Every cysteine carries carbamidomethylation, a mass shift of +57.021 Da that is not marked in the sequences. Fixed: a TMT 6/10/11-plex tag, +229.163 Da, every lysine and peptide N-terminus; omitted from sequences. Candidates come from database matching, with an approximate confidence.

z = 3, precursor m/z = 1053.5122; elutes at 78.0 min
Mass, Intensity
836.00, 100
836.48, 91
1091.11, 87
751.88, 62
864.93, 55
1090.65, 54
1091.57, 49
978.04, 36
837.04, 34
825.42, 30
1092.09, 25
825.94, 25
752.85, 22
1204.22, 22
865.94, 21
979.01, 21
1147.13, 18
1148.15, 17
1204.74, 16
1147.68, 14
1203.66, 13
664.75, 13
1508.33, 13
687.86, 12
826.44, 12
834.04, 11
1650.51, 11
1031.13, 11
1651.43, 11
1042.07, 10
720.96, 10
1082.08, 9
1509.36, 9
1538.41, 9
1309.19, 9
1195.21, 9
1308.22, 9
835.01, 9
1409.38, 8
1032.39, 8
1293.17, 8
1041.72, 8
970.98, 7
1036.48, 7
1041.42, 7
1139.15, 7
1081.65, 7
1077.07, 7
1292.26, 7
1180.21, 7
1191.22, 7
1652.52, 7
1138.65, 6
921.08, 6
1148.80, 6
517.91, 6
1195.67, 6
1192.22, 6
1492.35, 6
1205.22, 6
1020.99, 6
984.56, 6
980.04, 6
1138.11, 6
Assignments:
517.91  y4
751.88  y6
864.93  y7
978.04  y8
1077.07  y9
1191.22  y10
1292.26  y11
1508.33  y13
720.96  b4
834.04  b5
921.08  b6
1180.21  b8
1308.22  b9
1409.38  b10
1650.51  b12
825.42  b12 2+
1041.42  b16 2+
1091.11  b17 2+
1147.13  b18 2+
1204.22  b19 2+
1492.35  b24 2+
1031.13  b7-H2O
1032.39  b16-H2O 2+
1081.65  b17-H2O 2+
752.85  y6 isotope
865.94  y7 isotope
979.01  y8 isotope
1192.22  y10 isotope
1309.19  b9 isotope
1509.36  y13 isotope
1651.43  b12 isotope
ID: YQAELSQMQTQISETNVILSM(+15.99)DNNR
ID confidence: 99%
Modified residues: oxidation on M21
Chemical formula: C128[13C]4H217N36[15N]O48S2
Precursor mass error: -2.4 ppm
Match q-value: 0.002
Source protein: Keratin, type II cytoskeletal 1 (KRT1, P04264)
Location: 319-343
Specificity: one end was not made by the enzyme
Residues the ladder does not order: Y1-E4, Q7-M8, Q11-I12, S13-E14, S20-M21, D22-N24

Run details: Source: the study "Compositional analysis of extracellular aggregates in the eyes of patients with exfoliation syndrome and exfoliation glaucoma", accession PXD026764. The material is from Homo sapiens. Sample details: material: lens capsule; fraction: 23% acetonitrile elution step. The digestion used trypsin. Instrument: Orbitrap Fusion, CID. Fragment tolerance: 0.5 m/z.